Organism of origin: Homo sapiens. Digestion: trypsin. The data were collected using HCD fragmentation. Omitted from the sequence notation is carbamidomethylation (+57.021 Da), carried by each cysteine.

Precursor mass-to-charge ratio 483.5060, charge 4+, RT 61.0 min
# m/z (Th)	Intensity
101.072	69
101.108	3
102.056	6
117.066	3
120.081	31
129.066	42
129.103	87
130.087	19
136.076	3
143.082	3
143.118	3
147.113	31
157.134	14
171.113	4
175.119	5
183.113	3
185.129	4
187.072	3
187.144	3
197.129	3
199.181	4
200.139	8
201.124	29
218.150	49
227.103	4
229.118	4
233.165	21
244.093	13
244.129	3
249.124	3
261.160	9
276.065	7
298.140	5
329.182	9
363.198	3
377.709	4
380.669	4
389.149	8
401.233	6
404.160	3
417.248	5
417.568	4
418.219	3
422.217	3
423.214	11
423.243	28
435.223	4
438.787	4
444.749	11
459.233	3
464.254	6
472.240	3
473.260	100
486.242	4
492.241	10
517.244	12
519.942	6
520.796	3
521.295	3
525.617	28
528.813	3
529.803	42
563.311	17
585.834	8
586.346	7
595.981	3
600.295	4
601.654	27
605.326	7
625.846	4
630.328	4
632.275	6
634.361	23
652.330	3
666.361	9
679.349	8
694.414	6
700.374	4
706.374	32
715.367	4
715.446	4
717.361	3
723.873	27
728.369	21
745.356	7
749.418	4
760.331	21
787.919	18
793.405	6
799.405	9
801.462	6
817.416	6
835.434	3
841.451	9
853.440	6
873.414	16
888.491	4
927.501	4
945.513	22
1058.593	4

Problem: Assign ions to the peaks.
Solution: 101.072 (a2), 101.108 (imm. K), 102.056 (imm. E), 129.066 (b2), 129.103 (y1-18), 130.087 (y1-17), 143.118 (int(IG-28)), 147.113 (y1), 171.113 (int(IG)), 187.072 (int(AD)), 200.139 (y2-18), 201.124 (y2-17), 218.150 (y2), 229.118 (int(DI)), 244.093 (b3), 244.129 (int(KD)), 276.065 (int(DC)), 329.182 (y3-18), 380.669 (b7(2+)), 389.149 (int(DCL)), 401.233 (y7(2+)), 404.160 (int(KDC)), 444.749 (y8(2+)), 464.254 (y9-18(2+)), 472.240 (int(DIKD)), 473.260 (y9(2+)), 517.244 (int(IKDC)), 520.796 (y10-18(2+)), 521.295 (y10-18(2+) iso1), 525.617 (y14(3+)), 529.803 (y10(2+)), 563.311 (y15(3+)), 586.346 (y11(2+)), 600.295 (b6), 601.654 (y16(3+)), 666.361 (y12(2+)), 723.873 (y13(2+)), 760.331 (b7), 787.919 (y14(2+)), 801.462 (y7), 873.414 (b8), 888.491 (y8), 927.501 (y9-18), 945.513 (y9), 1058.593 (y10)

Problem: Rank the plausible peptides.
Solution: GADIKDCLIGSGQRIEAK
Match probability: 99%
Also possible: none

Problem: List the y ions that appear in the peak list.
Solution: y1, y2, y7, y8, y9, y10, y11, y12, y13, y14, y15 and y16.

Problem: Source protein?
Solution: Translation initiation factor eIF2B subunit gamma (EIF2B3, Q9NR50), residues 418 to 435.

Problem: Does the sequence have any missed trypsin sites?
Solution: The number of missed sites is 2: after K5 and R14.

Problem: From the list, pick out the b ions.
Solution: b2, b3, b6, b7 and b8.